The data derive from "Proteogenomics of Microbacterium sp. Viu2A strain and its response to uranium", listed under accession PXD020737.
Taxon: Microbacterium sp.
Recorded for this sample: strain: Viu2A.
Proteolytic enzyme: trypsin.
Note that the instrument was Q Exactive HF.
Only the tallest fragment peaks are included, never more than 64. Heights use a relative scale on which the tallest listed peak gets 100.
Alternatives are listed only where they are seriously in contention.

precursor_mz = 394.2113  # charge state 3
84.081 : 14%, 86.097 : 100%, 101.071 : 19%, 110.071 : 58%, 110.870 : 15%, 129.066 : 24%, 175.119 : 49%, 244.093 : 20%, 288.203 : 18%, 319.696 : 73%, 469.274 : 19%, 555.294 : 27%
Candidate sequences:
1) AGDVVREAAHR (prob. 90%)
Elemental formula: C48H81N19O16
Calculated mass: 1179.6109 Da
Cleavages seen: 4 of 10
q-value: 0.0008
Observed mass: 1179.612 Da
Order not shown by the fragments: V4-H10
Identified fragments:
84.081 : 14% "?", 86.097 : 100% "?", 101.071 : 19% "a2", 110.071 : 58% "H immonium", 110.870 : 15% "?", 129.066 : 24% "b2", 175.119 : 49% "y1", 244.093 : 20% "b3", 288.203 : 18% "?", 319.696 : 73% "?", 469.274 : 19% "y8^2", 555.294 : 27% "y10^2"